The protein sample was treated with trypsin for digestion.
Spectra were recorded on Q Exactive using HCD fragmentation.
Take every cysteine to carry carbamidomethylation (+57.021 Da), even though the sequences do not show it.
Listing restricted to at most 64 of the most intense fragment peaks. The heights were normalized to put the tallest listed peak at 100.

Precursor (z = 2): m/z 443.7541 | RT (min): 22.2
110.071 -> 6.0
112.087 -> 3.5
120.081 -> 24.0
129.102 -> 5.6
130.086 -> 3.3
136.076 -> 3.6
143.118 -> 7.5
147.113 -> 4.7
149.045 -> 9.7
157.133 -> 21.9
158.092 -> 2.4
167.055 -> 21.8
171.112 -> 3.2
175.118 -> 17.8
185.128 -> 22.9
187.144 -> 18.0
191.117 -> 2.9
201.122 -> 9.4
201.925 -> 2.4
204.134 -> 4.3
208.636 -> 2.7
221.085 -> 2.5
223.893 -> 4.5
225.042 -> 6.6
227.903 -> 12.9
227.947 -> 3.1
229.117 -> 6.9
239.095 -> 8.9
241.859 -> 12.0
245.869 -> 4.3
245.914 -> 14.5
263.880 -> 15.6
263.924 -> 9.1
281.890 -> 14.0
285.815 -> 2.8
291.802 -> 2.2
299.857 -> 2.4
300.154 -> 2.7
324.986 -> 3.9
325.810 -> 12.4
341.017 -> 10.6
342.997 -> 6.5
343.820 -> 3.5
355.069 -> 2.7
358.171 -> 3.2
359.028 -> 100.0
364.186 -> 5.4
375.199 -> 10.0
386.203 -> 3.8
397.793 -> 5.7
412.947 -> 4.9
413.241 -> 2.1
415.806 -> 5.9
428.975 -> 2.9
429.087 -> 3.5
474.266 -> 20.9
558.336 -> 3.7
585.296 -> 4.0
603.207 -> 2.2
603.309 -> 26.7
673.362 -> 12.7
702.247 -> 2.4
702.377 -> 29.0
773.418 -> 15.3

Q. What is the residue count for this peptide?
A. The peptide is 8 residues long.

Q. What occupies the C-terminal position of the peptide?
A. Arginine, symbol R.

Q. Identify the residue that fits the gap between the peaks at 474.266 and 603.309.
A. They sit 129.043 apart, and that matches glutamate (E) (residue mass 129.043).

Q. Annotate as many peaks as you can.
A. 112.087 immonium R-NH3, 157.133 a_2, 158.092 y_1-NH3, 175.118 y_1, 185.128 b_2, 300.154 internal AVE, 358.171 y_3-NH3, 375.199 y_3, 413.241 b_4, 474.266 y_4, 585.296 y_5-H2O, 603.309 y_5, 702.377 y_6, 773.418 y_7

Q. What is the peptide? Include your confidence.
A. LAVEVAER, near certain